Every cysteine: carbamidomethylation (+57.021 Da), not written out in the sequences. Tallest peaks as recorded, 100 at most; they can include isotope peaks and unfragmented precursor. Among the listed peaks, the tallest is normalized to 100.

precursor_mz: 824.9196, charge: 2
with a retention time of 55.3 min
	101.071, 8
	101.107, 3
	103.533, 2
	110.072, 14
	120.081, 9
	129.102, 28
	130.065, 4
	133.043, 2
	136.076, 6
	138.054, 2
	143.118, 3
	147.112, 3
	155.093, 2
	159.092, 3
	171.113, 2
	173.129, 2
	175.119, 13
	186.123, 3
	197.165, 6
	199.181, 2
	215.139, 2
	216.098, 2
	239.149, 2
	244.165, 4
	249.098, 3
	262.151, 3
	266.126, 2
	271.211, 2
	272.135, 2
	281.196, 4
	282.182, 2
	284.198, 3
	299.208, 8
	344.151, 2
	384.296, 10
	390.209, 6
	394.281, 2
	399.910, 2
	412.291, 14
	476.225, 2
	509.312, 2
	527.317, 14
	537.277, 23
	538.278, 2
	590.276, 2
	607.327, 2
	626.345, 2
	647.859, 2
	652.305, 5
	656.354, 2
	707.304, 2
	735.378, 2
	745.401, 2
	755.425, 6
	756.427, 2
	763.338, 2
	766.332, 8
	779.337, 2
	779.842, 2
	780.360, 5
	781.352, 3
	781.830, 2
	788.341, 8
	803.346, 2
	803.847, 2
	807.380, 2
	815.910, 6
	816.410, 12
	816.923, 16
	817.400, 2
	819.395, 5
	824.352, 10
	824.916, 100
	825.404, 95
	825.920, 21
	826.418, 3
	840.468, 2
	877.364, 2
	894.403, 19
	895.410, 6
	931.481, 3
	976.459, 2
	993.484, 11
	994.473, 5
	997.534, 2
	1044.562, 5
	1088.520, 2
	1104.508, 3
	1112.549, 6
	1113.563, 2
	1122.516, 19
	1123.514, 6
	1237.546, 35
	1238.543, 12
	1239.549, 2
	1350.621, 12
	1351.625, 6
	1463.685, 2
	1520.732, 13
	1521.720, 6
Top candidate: KGLIDEVNQDFTNR (0.99)
Modifications: none
Monoisotopic mass: 1647.8216 Da
Precursor mass error: +1.8 ppm
Share of listed intensity explained: 58%
Taxon: Homo sapiens
Observed mass: 1647.825 Da
Identified fragments: 101.071 -> Imm-Q, 101.107 -> a1, 120.081 -> Imm-F, 143.118 -> int. GL-28, 171.113 -> int. GL, 175.119 -> y1, 186.123 -> b2, 216.098 -> int. TN, 271.211 -> a3, 272.135 -> y2-17, 281.196 -> b3-18, 282.182 -> b3-17, 284.198 -> int. GLI, 299.208 -> b3, 384.296 -> a4, 390.209 -> y3, 394.281 -> b4-18, 412.291 -> b4, 509.312 -> b5-18, 527.317 -> b5, 537.277 -> y4, 538.278 -> y4 M+1, 652.305 -> y5, 656.354 -> b6, 755.425 -> b7, 756.427 -> b7 M+1, 763.338 -> y6-17, 780.360 -> y6, 815.910 -> precursor-18^2+, 816.410 -> precursor-17^2+, 824.916 -> precursor^2+, 877.364 -> y7-17, 894.403 -> y7, 895.410 -> y7 M+1, 976.459 -> y8-17, 993.484 -> y8, 997.534 -> b9, 1104.508 -> y9-18, 1112.549 -> b10, 1122.516 -> y9, 1123.514 -> y9 M+1, 1237.546 -> y10, 1238.543 -> y10 M+1, 1239.549 -> y10 M+2, 1350.621 -> y11, 1351.625 -> y11 M+1, 1520.732 -> y13

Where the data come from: The sample analysed here came from Homo sapiens. Conditions of this sample: material: ejaculated spermatozoa. Acquired with HCD fragmentation.